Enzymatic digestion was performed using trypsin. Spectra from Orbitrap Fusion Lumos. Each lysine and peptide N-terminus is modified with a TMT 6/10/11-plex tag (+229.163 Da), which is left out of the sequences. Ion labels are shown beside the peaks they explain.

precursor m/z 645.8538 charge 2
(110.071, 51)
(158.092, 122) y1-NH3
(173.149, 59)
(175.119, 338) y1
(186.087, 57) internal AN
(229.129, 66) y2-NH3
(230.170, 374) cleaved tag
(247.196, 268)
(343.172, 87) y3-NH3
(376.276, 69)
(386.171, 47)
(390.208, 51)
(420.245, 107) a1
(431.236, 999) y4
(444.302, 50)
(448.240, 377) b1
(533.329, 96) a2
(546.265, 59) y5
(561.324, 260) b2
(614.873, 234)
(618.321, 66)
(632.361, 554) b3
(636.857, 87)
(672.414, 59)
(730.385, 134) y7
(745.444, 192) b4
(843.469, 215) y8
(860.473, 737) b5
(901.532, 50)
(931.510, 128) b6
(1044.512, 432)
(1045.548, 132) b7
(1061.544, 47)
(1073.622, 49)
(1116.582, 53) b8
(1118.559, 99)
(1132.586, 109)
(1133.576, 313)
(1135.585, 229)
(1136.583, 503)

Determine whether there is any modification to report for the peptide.
Yep: dioxidation on W1.

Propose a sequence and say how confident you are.
W[Dioxidation]LAIDANAR - strong

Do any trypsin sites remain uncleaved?
The peptide contains none.